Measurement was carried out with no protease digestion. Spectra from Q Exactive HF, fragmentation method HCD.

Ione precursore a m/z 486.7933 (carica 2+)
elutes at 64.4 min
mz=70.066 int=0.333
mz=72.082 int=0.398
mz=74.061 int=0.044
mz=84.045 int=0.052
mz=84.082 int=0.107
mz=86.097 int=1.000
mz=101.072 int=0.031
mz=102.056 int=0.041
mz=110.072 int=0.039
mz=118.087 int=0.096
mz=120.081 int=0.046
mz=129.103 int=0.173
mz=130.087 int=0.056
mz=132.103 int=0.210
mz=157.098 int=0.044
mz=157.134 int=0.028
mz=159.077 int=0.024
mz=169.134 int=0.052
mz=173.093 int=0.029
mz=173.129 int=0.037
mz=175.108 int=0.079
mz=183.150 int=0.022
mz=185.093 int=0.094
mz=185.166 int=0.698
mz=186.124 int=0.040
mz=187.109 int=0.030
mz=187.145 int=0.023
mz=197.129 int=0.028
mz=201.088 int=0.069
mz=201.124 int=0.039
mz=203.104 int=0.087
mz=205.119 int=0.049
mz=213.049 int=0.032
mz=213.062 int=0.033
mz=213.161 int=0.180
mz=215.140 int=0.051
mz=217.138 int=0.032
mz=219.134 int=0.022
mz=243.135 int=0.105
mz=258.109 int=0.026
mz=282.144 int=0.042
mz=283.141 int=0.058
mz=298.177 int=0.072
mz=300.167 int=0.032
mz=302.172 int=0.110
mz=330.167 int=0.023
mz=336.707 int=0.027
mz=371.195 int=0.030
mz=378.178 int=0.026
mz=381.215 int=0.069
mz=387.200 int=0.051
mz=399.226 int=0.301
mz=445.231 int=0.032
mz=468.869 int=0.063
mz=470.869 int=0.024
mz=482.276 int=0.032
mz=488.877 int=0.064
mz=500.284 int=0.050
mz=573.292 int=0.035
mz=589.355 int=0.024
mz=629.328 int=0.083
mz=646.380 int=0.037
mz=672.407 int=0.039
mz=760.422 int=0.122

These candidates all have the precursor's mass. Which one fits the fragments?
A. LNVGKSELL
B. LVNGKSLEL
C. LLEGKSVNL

Choice B (LVNGKSLEL). Matched b and y fragment ions: 3 for A, 5 for B and 1 for C.

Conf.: 95%
Ions assigned: 132.103 = y1 | 589.355 = y5 | 646.380 = y6 | 760.422 = y7 | 213.161 = b2 | 243.135 = y2-H2O | 185.166 = a2 | 173.129 = internal SL-CO | 186.124 = internal GK | 201.124 = internal SL | 300.167 = internal NGK | 330.167 = internal SLE | 387.200 = internal NGKS | 72.082 = imm(V) | 84.045 = imm(E-H2O) | 84.082 = imm(K-NH3) | 86.097 = imm(L/I) | 102.056 = imm(E)